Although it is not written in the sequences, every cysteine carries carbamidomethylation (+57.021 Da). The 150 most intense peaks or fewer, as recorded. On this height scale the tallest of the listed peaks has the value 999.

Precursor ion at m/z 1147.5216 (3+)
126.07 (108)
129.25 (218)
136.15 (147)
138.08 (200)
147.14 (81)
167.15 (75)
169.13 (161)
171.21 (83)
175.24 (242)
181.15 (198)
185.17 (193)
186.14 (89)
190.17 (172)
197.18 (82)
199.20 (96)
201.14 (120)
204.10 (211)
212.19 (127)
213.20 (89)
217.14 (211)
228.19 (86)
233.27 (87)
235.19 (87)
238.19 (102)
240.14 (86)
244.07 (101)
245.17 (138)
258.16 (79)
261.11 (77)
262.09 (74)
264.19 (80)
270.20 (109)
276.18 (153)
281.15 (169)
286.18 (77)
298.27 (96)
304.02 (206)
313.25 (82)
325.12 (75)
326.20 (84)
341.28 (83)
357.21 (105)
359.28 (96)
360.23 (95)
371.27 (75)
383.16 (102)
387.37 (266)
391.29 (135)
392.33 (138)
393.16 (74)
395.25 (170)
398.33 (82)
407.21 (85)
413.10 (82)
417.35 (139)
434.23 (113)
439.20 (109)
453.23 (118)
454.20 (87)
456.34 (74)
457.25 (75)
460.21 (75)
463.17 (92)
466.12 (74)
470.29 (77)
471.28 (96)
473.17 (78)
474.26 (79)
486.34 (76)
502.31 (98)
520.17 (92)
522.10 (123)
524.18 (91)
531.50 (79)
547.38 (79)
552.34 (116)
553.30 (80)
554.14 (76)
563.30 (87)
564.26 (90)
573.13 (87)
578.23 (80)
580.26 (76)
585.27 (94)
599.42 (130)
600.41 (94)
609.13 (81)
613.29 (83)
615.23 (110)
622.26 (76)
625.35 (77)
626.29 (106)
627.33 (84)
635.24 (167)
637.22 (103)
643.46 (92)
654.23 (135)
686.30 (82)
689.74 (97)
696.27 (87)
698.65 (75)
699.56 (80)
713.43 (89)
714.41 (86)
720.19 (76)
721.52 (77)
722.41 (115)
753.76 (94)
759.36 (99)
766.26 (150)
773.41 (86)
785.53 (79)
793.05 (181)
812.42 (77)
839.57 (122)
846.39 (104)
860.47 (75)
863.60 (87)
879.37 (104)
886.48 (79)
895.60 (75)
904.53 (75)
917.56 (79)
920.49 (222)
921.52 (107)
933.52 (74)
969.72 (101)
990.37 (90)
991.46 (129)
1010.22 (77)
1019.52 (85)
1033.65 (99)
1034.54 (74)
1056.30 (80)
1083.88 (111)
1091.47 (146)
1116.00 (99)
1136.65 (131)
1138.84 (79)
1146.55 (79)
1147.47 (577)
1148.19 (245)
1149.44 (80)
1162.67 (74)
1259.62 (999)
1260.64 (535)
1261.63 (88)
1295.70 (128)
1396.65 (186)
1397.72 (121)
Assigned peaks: 175.24 y1 +R; 387.37 y3 +LV; 502.31 y4 +D; 599.42 y5 +P; 713.43 y6 +N; 933.52 y8 +GY; 990.37 y9 +G; 1162.67 y11 +AT; 1259.62 y12 +P; 1396.65 y13 +H; 245.17 b2 +IM; 520.17 b4 +CD; 635.24 b5 +D; 879.37 b7 +ED; 217.14 a2; 1091.47 y10 or b18^2; 136.15 Y immonium; 1260.64 y12 13C; 1397.72 y13 13C
Leading candidate: IMCDDEDIKDSPYMAFIHPATGGYNPDLVR
ID confidence: 0.99
Modifications: only the fixed ones
Formula: C150H226N38O49S3
Theoretical neutral mass: 3439.5523 Da
Precursor error: -2.7 ppm
Explained intensity: 22%
Source protein: Filamin-B (FLNB, O75369)
Organism: Homo sapiens
Peptide ends: one end was not made by the enzyme

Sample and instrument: Taxon: Homo sapiens. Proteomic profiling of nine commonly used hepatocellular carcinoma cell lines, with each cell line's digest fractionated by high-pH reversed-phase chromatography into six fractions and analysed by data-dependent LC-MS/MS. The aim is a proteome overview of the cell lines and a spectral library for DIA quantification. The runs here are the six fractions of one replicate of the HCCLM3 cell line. Experimental condition: run type: fraction series; strain: HCCLM3; material: cultured cells; health: hepatocellular carcinoma; medium: DMEM with 10% fetal bovine serum; extract: whole-cell lysate tryptic peptides, high-pH reversed-phase fractionated; fraction: 5. enzyme=trypsin. The fragmentation method was HCD, and the measurements were made on Q Exactive HF. Low-resolution MS/MS; allow 0.5 m/z on fragment masses.